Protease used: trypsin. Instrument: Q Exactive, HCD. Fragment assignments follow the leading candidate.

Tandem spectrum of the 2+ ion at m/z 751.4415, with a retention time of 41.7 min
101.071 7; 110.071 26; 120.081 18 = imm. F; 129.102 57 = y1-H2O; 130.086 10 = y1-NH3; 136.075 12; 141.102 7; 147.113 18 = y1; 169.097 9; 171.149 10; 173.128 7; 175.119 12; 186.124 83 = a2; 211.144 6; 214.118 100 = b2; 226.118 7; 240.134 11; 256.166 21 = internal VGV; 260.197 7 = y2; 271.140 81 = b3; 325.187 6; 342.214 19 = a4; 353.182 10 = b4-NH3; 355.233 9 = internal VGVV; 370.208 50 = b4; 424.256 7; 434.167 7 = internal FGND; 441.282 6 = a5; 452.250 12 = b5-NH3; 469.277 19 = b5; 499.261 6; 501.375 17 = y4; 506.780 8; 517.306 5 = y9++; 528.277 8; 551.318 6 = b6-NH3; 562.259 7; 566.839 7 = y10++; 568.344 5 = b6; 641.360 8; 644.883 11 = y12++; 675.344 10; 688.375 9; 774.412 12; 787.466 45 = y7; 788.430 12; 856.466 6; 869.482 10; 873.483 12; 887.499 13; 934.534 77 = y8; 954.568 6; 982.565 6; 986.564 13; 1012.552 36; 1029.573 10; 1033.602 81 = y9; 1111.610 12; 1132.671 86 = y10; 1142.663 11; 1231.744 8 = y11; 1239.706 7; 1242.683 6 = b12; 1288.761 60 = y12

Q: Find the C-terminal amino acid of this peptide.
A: Lysine (K).

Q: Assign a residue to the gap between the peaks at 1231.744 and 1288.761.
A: That is a gap of 57.017, so it matches glycine (G) (residue mass 57.021).

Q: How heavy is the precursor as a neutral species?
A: The value is 1500.868 Da, the product of (m/z − 1.00728) and 2.

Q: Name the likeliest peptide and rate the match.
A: NVGVVVFGNDKLIK
P(correct): 99%

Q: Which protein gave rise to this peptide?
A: ATP synthase F(1) complex subunit alpha, mitochondrial (ATP5F1A, P25705), residues 113 to 126.